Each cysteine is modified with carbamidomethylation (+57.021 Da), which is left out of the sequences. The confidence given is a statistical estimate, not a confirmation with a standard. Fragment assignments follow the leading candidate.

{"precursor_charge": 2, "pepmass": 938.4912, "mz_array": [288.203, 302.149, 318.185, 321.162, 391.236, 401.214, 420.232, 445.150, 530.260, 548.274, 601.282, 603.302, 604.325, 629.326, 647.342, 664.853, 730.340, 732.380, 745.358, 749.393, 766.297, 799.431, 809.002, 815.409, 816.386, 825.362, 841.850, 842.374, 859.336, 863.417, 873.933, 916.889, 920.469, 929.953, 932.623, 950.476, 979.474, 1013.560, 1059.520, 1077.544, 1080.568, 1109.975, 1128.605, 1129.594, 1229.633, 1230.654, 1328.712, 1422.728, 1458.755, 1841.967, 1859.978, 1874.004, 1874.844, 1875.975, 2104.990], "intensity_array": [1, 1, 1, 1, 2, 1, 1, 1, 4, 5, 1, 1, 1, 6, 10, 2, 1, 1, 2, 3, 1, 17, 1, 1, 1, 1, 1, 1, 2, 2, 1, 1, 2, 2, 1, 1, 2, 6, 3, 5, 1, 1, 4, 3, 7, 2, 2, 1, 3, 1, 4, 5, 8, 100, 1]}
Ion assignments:
y2: 288.203
y5: 603.302
y7: 799.431
y8: 1013.560
y9: 1128.605
y10: 1229.633
y11: 1328.712
y11^2: 664.853
b5: 548.274
b6: 647.342
b8: 863.417
b9: 1077.544
b3-18: 302.149
b4-18: 401.214
b5-18: 530.260
b6-18: 629.326
b9-18: 1059.520
precursor: 1875.975
Ranked matches:
1. FATVEVTDK[hydroxyisobutyryl]PVDEALR [40%]
2. something else [60%]
Measured neutral mass: 1874.968 Da

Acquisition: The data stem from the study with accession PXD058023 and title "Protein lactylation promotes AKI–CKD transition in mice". The sample was taken from Mus musculus. Experimental condition: material: kidney. Protein cleavage by trypsin. The instrument was timsTOF Pro. Fragment m/z values are singly charged equivalents where a charge could be assigned, and as recorded otherwise.